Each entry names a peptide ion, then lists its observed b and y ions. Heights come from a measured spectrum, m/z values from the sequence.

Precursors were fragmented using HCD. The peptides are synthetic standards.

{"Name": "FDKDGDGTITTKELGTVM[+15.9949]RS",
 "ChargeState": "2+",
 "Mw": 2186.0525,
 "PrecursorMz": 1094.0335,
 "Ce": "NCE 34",
 "Mz": [262.151, 391.198, 506.225, 563.246, 609.302, 666.324, 678.273, 779.408, 836.342, 841.425, 908.451, 949.426, 962.986, 1036.546, 1137.593, 1238.641, 1351.725, 1509.794],
 "I": [25, 21, 75, 29, 19, 58, 100, 36, 45, 21, 47, 37, 44, 37, 44, 76, 23, 29],
 "assignment": ["y2+", "b3+", "b4+", "b5+", "y5+", "y6+", "b6+", "y7+", "b8+", "y16++", "y8+", "b9+", "y18++", "y9+", "y10+", "y11+", "y12+", "y14+"]}

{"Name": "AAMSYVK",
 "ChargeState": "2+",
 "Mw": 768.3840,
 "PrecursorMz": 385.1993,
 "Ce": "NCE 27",
 "Mz": [143.081, 147.113, 246.181, 314.162, 409.245, 496.277, 627.317, 698.354],
 "I": [68, 88, 20, 3, 11, 54, 100, 41],
 "assignment": ["b2+", "y1+", "y2+", "y5++", "y3+", "y4+", "y5+", "y6+"]}

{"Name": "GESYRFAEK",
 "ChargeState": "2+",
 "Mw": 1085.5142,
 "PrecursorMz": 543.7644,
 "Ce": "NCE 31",
 "Mz": [147.113, 187.071, 274.103, 276.155, 347.193, 406.190, 407.216, 450.732, 494.261, 515.254, 593.268, 650.362, 740.336, 811.373, 813.425, 900.457, 940.416],
 "I": [56, 34, 8, 15, 6, 1, 7, 54, 8, 12, 16, 8, 9, 47, 15, 68, 100],
 "assignment": ["y1+", "b2+", "b3+", "y2+", "y3+", "b7++", "y6++", "y7++", "y4+", "y8++", "b5+", "y5+", "b6+", "b7+", "y6+", "y7+", "b8+"]}

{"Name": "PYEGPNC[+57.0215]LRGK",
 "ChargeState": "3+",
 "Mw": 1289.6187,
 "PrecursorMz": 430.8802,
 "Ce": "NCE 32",
 "Mz": [147.113, 204.134, 237.163, 261.123, 317.179, 360.235, 374.200, 390.166, 422.727, 447.187, 451.237, 473.319, 515.759, 544.240, 544.253, 597.290, 633.350, 658.283, 747.393, 818.314, 844.446, 901.467, 1030.510],
 "I": [6, 12, 1, 40, 8, 29, 5, 14, 51, 57, 100, 43, 24, 5, 5, 28, 61, 4, 36, 1, 14, 43, 7],
 "assignment": ["y1+", "y2+", "y4++", "b2+", "y5++", "y3+", "y6++", "b3+", "y7++", "b4+", "y8++", "y4+", "y9++", "b5+", "b9++", "y10++", "y5+", "b6+", "y6+", "b7+", "y7+", "y8+", "y9+"]}

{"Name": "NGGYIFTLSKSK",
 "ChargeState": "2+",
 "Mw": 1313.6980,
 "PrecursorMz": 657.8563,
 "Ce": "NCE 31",
 "Mz": [147.113, 172.072, 229.093, 234.145, 362.240, 392.156, 449.272, 462.282, 505.241, 543.813, 562.356, 572.324, 600.835, 663.404, 810.472, 923.556, 1086.619, 1143.641, 1200.662],
 "I": [8, 37, 63, 13, 7, 52, 18, 3, 8, 5, 11, 13, 19, 37, 100, 63, 20, 11, 4],
 "assignment": ["y1+", "b2+", "b3+", "y2+", "y3+", "b4+", "y4+", "y8++", "b5+", "y9++", "y5+", "y10++", "y11++", "y6+", "y7+", "y8+", "y9+", "y10+", "y11+"]}

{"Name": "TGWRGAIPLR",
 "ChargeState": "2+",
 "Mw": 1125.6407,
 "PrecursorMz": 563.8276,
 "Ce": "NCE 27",
 "Mz": [175.119, 385.256, 391.753, 420.230, 498.340, 501.257, 626.398, 629.315, 742.399, 839.452, 952.536],
 "I": [100, 30, 4, 12, 7, 17, 34, 4, 54, 4, 69],
 "assignment": ["y1+", "y3+", "y7++", "b8++", "y4+", "b4+", "y6+", "b6+", "b7+", "b8+", "b9+"]}

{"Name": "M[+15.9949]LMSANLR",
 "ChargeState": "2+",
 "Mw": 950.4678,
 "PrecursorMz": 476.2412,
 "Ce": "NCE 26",
 "Mz": [175.119, 261.127, 288.203, 346.181, 392.167, 402.246, 473.283, 479.199, 560.315, 691.356, 804.440],
 "I": [3, 30, 2, 2, 17, 6, 11, 1, 62, 100, 12],
 "assignment": ["y1+", "b2+", "y2+", "y6++", "b3+", "y3+", "y4+", "b4+", "y5+", "y6+", "y7+"]}